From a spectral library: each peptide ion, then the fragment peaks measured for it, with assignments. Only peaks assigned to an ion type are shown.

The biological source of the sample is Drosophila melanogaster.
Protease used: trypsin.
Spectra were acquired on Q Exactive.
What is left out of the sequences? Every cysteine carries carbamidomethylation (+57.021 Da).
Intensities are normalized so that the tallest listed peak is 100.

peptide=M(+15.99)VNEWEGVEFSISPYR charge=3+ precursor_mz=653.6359
998.491 -> I=54 y8;
869.450 -> I=67 y7;
862.336 -> I=29 b7;
722.379 -> I=80 y6;
676.280 -> I=10 b5;
635.352 -> I=41 y5;
522.268 -> I=100 y4;
505.235 -> I=10 y4-NH3;
490.195 -> I=7 b4;
435.232 -> I=31 y3;
418.206 -> I=8 y3-NH3;
219.117 -> I=8 a2;
201.123 -> I=7 internal SI;
187.071 -> I=5 internal EG;
175.119 -> I=15 y1;
173.128 -> I=5 internal SI-CO;
159.091 -> I=6 Imm-W;
136.075 -> I=7 Imm-Y;
120.081 -> I=68 Imm-F;
102.055 -> I=13 Imm-E
How sure: 99%

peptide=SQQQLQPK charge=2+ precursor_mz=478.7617
810.400 -> I=4 b7;
741.428 -> I=30 y6;
724.408 -> I=24 y6-NH3;
613.365 -> I=5 y5;
596.343 -> I=10 y5-NH3;
485.307 -> I=25 y4;
372.224 -> I=5 y3;
370.210 -> I=18 internal QQL;
355.194 -> I=24 y3-NH3;
354.217 -> I=4 y3-H2O;
344.158 -> I=5 b3;
244.166 -> I=100 y2;
226.156 -> I=10 y2-H2O;
216.098 -> I=52 b2;
199.072 -> I=16 b2-NH3;
198.087 -> I=5 b2-H2O;
147.113 -> I=15 y1;
130.087 -> I=5 y1-NH3;
129.103 -> I=39 y1-H2O;
101.071 -> I=19 Imm-Q
How sure: 99%